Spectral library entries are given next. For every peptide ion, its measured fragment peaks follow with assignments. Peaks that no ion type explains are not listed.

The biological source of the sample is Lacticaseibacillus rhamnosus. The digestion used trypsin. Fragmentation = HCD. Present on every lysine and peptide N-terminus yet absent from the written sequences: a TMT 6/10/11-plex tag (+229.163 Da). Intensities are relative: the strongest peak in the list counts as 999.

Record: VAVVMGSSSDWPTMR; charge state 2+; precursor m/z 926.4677
159.09 <81> imm. W
175.12 <136> y1
230.17 <651> tag ion
301.24 <271> a1
329.24 <333> b1
400.28 <389> b2
471.35 <65> a3
487.24 <78> y4-NH3
499.34 <431> b3
504.26 <138> y4
598.41 <301> b4
673.31 <54> y5-NH3
690.34 <999> y5
729.45 <137> b5
786.47 <56> b6
1123.48 <128> y10
1162.60 <444> b10
1254.52 <205> y11
1348.67 <64> b11
1353.59 <207> y12
1452.67 <106> y13
1523.70 <232> y14
Confidence: 0.99

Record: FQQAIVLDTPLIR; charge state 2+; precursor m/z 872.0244
175.12 <225> y1
211.14 <47> int. PL
230.17 <272> tag ion
271.18 <33> y2-NH3
349.24 <95> a1
377.24 <231> b1
477.31 <59> a2
481.31 <86> y4-NH3
498.34 <68> y4
505.30 <148> b2
599.39 <999> y5
605.36 <34> a3
633.36 <214> b3
676.40 <53> a4
704.39 <230> b4
714.42 <79> y6
817.48 <255> b5
827.50 <43> y7
863.02 <51> precursor-H2O(2+)
863.51 <132> precursor-NH3(2+)
916.55 <193> b6
926.57 <166> y8
1029.63 <83> b7
1039.65 <96> y9
1110.69 <87> y10
1144.66 <466> b8
1238.75 <66> y11
1245.70 <95> b9
1366.80 <146> y12
Confidence: 0.99

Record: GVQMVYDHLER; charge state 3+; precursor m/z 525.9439
110.07 <191> imm. H
112.09 <25> imm. R-NH3
136.08 <340> imm. Y
175.12 <204> y1
223.15 <18> int. HL-CO
225.10 <19> int. DH-CO
230.17 <38> tag ion
251.15 <53> int. HL
253.09 <69> int. DH
277.66 <205> y4(2+)
287.19 <40> b1
304.16 <80> y2
335.17 <81> y5(2+)
358.27 <70> a2
386.26 <267> b2
407.69 <35> y6-H2O(2+)
416.16 <58> int. YDH
416.70 <104> y6(2+)
417.25 <170> y3
466.23 <17> y7(2+)
486.32 <71> a3
514.32 <999> b3
520.27 <36> precursor-NH3(3+)
529.24 <24> int. YDHL
537.28 <43> y4-NH3
554.30 <528> y4
580.29 <24> b8(2+)
587.27 <19> y9-NH3(2+)
617.36 <118> a4
628.33 <29> b4-NH3
645.36 <705> b4
651.32 <16> y5-H2O
652.31 <19> y5-NH3
669.33 <315> y5
716.43 <44> a5
727.40 <17> b5-NH3
744.43 <178> b5
814.38 <28> y6-H2O
815.37 <39> y6-NH3
832.39 <549> y6
907.49 <19> b6
914.44 <17> y7-NH3
931.46 <132> y7
1022.52 <78> b7
1062.51 <50> y8
Confidence: 0.99

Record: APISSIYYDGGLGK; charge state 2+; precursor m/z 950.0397
230.17 <865> tag ion
273.21 <456> a1
301.21 <999> b1
376.27 <108> y1
433.30 <235> y2
660.42 <549> y5
685.41 <165> b5
775.46 <252> y6
798.49 <169> b6
938.51 <262> y7
941.53 <131> precursor-NH3(2+)
1101.58 <354> y8
1239.64 <163> b9
1598.86 <320> y13
1599.86 <438> y13 13C
Confidence: 0.99